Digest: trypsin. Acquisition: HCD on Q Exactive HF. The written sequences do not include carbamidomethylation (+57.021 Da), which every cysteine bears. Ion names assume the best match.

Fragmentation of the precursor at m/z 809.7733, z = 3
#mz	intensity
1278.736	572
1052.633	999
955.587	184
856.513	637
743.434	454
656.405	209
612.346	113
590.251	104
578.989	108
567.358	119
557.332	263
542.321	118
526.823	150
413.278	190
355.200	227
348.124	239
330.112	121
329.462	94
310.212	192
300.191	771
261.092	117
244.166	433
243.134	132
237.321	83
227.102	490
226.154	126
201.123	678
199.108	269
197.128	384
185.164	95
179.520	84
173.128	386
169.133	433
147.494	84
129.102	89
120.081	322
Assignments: 244.17 y2 +PK | 557.33 y5 +AIE | 656.41 y6 +V | 743.43 y7 +S | 856.51 y8 +I | 955.59 y9 +V | 1052.63 y10 +P | 526.82 y10++ | 1278.74 y12 +PE | 201.12 b2 +SL | 300.19 b3 +V | 413.28 b4 +I | 129.10 y1-H2O | 226.15 y2-H2O | 355.20 y3-H2O | 173.13 a2 | 169.13 PV-CO internal | 197.13 PV internal | 199.11 PE-CO internal | 227.10 PE internal | 243.13 LE internal | 261.09 ME internal | 310.21 PVI internal | 330.11 ESM-H2O internal | 348.12 ESM internal | 120.08 Imm-F
Assignment: SLVILESMEFPEPVISVAIEPK (confident, 99%)
Formula: C112H183N23O34S
Calculated mass: 2426.3019 Da
Error: -1.6 ppm
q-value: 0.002
Neutral mass: 2426.298 Da
Stretches of unproven order: S1-L2, L5-F10, P11-E12, A18-E20, P21-K22